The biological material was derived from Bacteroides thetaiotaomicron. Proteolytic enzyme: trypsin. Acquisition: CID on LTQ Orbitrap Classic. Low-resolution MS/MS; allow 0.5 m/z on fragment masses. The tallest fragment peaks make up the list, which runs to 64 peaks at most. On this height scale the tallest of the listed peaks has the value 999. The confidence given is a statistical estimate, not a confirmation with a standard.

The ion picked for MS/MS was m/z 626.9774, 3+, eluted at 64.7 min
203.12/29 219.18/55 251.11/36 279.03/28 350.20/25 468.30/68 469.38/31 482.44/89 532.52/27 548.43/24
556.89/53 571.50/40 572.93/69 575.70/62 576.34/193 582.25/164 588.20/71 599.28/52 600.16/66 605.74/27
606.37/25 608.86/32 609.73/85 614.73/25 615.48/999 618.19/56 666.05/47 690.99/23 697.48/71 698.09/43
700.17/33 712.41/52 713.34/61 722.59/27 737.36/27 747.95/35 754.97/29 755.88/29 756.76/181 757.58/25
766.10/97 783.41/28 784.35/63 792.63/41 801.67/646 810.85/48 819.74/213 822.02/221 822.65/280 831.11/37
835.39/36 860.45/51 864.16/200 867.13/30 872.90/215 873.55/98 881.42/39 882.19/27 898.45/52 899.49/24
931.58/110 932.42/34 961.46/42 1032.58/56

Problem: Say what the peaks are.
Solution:
* 219.18 = y2
* 350.20 = y3
* 482.44 = y8^2+
* 599.28 = b5-H2O
* 697.48 = y12^2+
* 713.34 = b6-NH3
* 754.97 = y13^2+
* 756.76 = b13-H2O^2+ or b13-NH3^2+
* 783.41 = b7-H2O
* 784.35 = b7-NH3
* 801.67 = b7
* 819.74 = y14^2+
* 822.02 = b14-H2O^2+
* 835.39 = y7
* 872.90 = b15-NH3^2+ or b15-H2O^2+
* 881.42 = b15^2+

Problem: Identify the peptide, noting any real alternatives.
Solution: {"QIEDMLADKDKEIMTV": "99%"}

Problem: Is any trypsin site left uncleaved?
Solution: Yes; the enzyme missed 2, after K9 and K11.